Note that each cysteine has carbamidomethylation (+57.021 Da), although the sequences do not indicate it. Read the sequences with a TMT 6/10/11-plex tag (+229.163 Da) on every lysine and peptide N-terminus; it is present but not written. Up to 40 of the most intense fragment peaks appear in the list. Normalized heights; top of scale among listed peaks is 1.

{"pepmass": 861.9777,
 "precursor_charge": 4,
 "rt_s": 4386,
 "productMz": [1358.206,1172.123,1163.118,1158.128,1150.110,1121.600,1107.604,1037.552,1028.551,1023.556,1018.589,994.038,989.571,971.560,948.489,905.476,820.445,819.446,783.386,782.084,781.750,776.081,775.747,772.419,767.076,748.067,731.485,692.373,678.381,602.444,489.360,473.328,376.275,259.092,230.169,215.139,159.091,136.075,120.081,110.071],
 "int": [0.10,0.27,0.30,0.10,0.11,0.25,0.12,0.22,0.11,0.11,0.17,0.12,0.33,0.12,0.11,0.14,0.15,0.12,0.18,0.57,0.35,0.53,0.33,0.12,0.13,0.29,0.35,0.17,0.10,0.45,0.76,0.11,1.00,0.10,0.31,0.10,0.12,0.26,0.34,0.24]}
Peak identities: 376.28 is y1 | 489.36 is y2 | 782.08 is b16³⁺+i | 602.44 is y3 | 731.49 is y4 | 781.75 is b16³⁺ | 120.08 is F immonium | 989.57 is y6 | 230.17 is whole tag | 1163.12 is b16-H2O²⁺ | 748.07 is b15³⁺ | 1172.12 is b16²⁺ | 136.08 is Y immonium | 1121.60 is b15²⁺ | 1037.55 is b13²⁺ | 783.39 is b4 | 820.45 is b9²⁺ | 905.48 is b19³⁺ | 994.04 is b12²⁺ | 819.45 is b17³⁺ | 971.56 is y6-H2O | 1023.56 is y22³⁺ | 948.49 is b20³⁺ | 1028.55 is b13-H2O²⁺ | 259.09 is internal EE | 215.14 is internal TI
Sequence: FYQDLKDRDVTFSPATIEEELIK
Estimated probability: 99%
PTMs: only the fixed ones
Elemental formula: C149[13C]12H253N32[15N]3O47
Theoretical neutral mass: 3443.8797 Da
Bond coverage: 12 of 22
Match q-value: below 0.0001
Protein match: Mesencephalic astrocyte-derived neurotrophic factor (Manf, Q9CXI5)
Residues: 37-59
Protein's organism: Mus musculus
Residues whose order the peaks leave open: Y2-D4, L5-D9, V10-F12, P14-A15

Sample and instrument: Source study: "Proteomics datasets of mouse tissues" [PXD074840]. The specimen is from Mus musculus. Proteins were digested with trypsin. Acquired on Orbitrap Exploris 240 with HCD.